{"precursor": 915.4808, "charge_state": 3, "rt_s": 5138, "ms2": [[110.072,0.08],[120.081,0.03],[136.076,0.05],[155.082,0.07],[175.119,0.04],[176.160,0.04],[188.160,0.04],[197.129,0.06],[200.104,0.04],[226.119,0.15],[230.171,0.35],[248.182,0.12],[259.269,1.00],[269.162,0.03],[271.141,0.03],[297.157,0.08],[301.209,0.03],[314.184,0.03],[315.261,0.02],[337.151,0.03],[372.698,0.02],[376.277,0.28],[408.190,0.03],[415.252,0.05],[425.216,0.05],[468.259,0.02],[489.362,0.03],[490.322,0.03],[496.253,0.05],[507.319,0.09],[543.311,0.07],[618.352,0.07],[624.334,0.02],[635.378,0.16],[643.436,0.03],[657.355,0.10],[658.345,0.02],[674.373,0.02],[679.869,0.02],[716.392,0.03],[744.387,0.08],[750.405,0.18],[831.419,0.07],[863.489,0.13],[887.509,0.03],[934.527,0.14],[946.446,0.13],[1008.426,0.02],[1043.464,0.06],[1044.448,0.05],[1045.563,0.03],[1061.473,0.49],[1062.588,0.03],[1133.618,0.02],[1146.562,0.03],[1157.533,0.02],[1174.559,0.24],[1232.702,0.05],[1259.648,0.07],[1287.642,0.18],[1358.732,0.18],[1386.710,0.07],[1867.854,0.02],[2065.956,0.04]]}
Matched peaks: 376.277: y1, 507.319: y2, 635.378: y3, 750.405: y4, 863.489: y5, 934.527: y6, 1062.588: y7, 1133.618: y8, 1358.732: y11, 679.869: y11++, 301.209: b1, 415.252: b2, 543.311: b3, 657.355: b4, 744.387: b5, 831.419: b6, 946.446: b7, 1061.473: b8, 1174.559: b9, 1287.642: b10, 1386.710: b11, 618.352: y3-NH3, 1045.563: y7-NH3, 1043.464: b8-H2O, 1044.448: b8-NH3, 1157.533: b9-NH3, 716.392: a5, 1146.562: a9, 1259.648: a10, 155.082: PG internal, 197.129: VP internal, 200.104: AQ internal, 226.119: PGA internal, 271.141: AAQ internal, 297.157: PGAA internal, 425.216: PGAAQ internal, 496.253: PGAAQA internal, 230.171: whole tag
Possible peptides:
1. [TMT6plex]-ANQNSSN[Deamidated]DLLVPGAAQAIDQMK[TMT6plex] (99%)
Chemical formula: C110[13C]8H196N30[15N]2O40S
Mass error: -0.4 ppm
Species: Bacillus subtilis
Precursor neutral mass: 2743.421 Da

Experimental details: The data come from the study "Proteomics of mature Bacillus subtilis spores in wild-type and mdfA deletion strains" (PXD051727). Source species: Bacillus subtilis PY79. Sample conditions: strain: PY79; material: mature spores; extract: high pH reversed-phase peptide fraction; fraction: 3. Proteins were digested with trypsin. Spectra were acquired on Orbitrap Fusion.